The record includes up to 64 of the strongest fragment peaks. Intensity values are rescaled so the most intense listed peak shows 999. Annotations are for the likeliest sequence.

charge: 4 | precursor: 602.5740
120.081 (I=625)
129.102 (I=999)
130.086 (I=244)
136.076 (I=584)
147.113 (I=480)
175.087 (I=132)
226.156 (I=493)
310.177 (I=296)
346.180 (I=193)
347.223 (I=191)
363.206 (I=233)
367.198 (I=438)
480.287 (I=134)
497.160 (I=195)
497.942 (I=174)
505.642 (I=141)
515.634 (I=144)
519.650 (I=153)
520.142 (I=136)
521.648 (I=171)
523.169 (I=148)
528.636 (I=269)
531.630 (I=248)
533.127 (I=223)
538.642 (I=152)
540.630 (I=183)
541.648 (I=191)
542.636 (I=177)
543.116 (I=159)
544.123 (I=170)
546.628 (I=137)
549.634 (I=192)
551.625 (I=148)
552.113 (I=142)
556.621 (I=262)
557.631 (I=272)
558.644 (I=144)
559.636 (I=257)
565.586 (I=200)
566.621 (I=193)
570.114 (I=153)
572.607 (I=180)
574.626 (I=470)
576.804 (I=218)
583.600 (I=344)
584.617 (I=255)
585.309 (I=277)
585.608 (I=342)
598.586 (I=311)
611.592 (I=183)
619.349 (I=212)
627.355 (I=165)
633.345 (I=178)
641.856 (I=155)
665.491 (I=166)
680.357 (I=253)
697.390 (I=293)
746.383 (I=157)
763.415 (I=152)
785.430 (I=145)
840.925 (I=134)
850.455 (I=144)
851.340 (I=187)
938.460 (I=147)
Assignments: 120.081 (immonium F) | 129.102 (y1-H2O) | 130.086 (y1-NH3) | 136.076 (immonium Y) | 147.113 (y1) | 310.177 (y2) | 367.198 (y3) | 480.287 (y4) | 576.804 (b8^2) | 627.355 (y5) | 633.345 (b9^2) | 697.390 (b10^2) | 785.430 (y7)
Leading candidate: TW(+31.99)RPRYFLLKNDGTFIGYK - 80%
Neutral mass: 2406.267 Da

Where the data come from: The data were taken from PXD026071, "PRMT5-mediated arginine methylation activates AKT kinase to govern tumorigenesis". Sample: Homo sapiens. The sample: strain: HEK293T; material: cells; genotype: HA-AKT1 overexpression; time: 48 h post transfection; extract: HA immunoprecipitation, AKT1 gel band. The digesting enzyme was trypsin. Fragmentation by HCD; spectra measured on Orbitrap Fusion Lumos.